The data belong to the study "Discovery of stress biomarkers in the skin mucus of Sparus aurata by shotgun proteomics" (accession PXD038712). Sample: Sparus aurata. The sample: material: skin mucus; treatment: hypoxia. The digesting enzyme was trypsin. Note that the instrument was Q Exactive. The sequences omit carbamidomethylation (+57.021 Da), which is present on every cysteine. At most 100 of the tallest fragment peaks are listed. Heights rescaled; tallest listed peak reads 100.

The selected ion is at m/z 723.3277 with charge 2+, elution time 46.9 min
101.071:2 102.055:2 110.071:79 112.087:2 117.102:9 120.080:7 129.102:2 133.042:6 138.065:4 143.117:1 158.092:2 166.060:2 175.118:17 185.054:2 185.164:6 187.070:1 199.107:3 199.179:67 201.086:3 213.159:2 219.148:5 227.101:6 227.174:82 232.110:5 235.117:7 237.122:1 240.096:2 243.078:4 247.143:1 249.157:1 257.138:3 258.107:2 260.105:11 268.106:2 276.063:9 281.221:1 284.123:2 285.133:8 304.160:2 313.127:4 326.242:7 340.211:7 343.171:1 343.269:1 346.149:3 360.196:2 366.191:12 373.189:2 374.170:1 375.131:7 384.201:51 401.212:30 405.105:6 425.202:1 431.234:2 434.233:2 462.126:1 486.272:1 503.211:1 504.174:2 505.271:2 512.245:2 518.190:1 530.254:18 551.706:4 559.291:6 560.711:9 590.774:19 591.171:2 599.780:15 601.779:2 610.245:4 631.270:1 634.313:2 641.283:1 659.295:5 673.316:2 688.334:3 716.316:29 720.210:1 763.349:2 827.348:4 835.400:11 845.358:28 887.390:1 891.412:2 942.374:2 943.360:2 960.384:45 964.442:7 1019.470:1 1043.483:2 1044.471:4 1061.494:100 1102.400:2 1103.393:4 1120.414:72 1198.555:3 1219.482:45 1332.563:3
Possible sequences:
- LLVCDEGEEPER | highly likely
Formula: C59H96N16O24S; Calculated monoisotopic mass: 1444.6504 Da; Explained intensity: 57%; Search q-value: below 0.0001; Protein match: Gelsolin (GSN, A0A671U3D8); Protein positions: 259-270; Organism: Sparus aurata; Measured neutral mass: 1444.641 Da
Fragment matches:
* 227.174 = b2
* 1120.414 = y9
* 199.179 = a2
* 1219.482 = y10
* 960.384 = y8
* 401.212 = y3
* 716.316 = y6
* 845.358 = y7
* 530.254 = y4
* 175.118 = y1
* 260.105 = internal-VC
* 276.063 = internal-CD
* 560.711 = y9(2+)
* 326.242 = b3
* 375.131 = internal-VCD
* 227.101 = internal-EP
* 133.042 = C(cam) immonium
* 185.164 = internal-LV-28
* 405.105 = internal-CDE
* 232.110 = internal-VC-28
* 659.295 = y5
* 1103.393 = y9-17
* 827.348 = y7-18
* 610.245 = y10(2+)
* 551.706 = y9-18(2+)
* 1332.563 = y11
* 199.107 = internal-EP-28
* 1102.400 = y9-18
* 213.159 = internal-LV
* 942.374 = y8-18
* 102.055 = E immonium
* 158.092 = y1-17
* 112.087 = R-17 immonium
* 943.360 = y8-17
* 512.245 = y4-18
* 373.189 = internal-LVC
* 504.174 = internal-VCDE
* 304.160 = y2
* 462.126 = internal-CDEG
* 187.070 = internal-EG
* 641.283 = y5-18
* 486.272 = b4
Looks chimeric with: VFHPEFEQAGQR/2 at m/z 722.85, with b2 247.143, y3 360.196, b3 384.201, y4 431.234, y5 559.291, y6 688.334, y7 835.400, y8 964.442, y9 1061.494, y10 1198.555